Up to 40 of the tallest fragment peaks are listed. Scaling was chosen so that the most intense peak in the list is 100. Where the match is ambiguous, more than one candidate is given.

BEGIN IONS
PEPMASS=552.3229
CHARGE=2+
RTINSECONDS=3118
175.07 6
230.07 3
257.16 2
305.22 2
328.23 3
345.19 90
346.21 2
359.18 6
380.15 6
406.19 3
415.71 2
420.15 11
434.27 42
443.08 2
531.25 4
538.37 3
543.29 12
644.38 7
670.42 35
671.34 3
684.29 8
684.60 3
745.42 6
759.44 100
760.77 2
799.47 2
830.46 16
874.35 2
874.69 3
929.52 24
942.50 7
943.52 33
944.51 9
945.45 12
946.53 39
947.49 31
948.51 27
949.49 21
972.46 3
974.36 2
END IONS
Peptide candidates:
1. [+304.2071]-EPLDAVR [high]
Theoretical neutral mass: 1102.6307 Da | Intensity explained: 58% | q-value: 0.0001 | Source protein: Nicotinate phosphoribosyltransferase (KY5_3057, A0A291Q9B2) | Residues: 414-420 | Observed mass: 1102.631 Da
Peak annotations: {"y1": 175.07, "y3": 345.19, "y6": 670.42, "b1": 434.27, "b2": 531.25, "b3": 644.38, "b4": 759.44, "b5": 830.46, "b6": 929.52, "y2-NH3": 257.16, "y3-NH3": 328.23, "a1": 406.19, "precursor-H2O²⁺": 543.29, "y6 M+1": 671.34}

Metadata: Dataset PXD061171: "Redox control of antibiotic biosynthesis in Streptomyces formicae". Sample from Streptomyces formicae. Sample details: material: whole-cell biomass; medium: SFM agar; time: 5 days growth. Proteins were subjected to digestion with trypsin. Fragmentation by CID; spectra measured on Orbitrap Eclipse. Fragment m/z values are accurate only to about 0.5.